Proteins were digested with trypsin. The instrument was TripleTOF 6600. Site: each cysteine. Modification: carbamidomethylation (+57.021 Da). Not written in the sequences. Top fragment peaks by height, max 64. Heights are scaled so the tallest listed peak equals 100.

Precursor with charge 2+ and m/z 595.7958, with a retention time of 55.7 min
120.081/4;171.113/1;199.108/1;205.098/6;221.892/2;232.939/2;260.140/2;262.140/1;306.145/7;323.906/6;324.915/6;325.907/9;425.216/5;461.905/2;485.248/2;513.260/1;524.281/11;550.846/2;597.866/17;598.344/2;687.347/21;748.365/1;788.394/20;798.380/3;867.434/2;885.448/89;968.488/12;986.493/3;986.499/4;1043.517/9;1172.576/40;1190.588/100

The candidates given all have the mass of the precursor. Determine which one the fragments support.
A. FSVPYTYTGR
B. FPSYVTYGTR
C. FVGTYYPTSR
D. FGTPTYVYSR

Option D, FGTPTYVYSR. Series b and y, matched ions: 1 for A, 1 for B, 1 for C and 9 for D.

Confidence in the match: almost certain, 99%
Interpreted peaks:
425.216 → y3
524.281 → y4
687.347 → y5
788.394 → y6
885.448 → y7
986.493 → y8
1043.517 → y9
205.098 → b2
306.145 → b3
867.434 → y7-H2O
968.488 → y8-H2O
513.260 → y9-H2O^2+
748.365 → b7-H2O
1190.588 → precursor
171.113 → internal TP-CO
199.108 → internal TP
120.081 → imm(F)